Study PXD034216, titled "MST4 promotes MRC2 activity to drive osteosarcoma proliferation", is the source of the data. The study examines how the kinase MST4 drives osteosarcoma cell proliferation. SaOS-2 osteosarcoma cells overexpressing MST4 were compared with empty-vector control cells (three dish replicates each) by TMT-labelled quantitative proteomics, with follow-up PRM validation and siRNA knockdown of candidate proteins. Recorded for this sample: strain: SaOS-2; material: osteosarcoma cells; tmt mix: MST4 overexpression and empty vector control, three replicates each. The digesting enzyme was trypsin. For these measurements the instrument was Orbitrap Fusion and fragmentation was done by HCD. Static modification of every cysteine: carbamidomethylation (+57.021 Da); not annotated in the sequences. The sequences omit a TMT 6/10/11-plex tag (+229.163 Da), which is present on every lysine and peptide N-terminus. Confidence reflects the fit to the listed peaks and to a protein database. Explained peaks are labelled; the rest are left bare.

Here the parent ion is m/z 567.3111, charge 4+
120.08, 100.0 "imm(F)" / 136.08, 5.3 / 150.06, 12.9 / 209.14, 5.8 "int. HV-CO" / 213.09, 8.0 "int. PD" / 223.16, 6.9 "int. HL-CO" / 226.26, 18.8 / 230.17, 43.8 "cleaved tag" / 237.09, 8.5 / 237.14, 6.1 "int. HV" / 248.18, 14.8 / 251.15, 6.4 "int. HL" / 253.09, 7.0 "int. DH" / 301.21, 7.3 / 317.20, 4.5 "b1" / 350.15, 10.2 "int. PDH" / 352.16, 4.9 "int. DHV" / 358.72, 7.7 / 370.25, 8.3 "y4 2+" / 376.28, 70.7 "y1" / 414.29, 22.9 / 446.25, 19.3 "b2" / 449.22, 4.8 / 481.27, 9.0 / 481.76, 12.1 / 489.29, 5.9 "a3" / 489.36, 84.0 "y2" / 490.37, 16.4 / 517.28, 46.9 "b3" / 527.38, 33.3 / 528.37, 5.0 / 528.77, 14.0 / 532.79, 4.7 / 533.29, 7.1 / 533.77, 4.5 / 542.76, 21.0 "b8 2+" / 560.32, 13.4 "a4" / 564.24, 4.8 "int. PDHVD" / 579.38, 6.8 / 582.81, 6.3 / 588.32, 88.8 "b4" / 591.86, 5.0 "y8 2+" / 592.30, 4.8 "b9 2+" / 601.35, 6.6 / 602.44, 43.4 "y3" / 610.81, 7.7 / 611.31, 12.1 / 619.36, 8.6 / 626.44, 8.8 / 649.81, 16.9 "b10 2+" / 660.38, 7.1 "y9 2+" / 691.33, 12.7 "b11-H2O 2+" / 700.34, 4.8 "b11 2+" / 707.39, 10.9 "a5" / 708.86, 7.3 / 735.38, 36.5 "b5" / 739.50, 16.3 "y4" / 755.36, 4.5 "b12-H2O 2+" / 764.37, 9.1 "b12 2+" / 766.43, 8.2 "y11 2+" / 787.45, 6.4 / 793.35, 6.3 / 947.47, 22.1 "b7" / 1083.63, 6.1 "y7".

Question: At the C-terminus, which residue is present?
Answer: K (lysine).

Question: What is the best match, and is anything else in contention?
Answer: SEAAFPDHVDTQHLIK
ID confidence: 0.99

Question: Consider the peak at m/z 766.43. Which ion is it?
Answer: It is y11 2+ at m/z 766.43: the last 11 residues (PDHVDTQHLIK), charge 2+.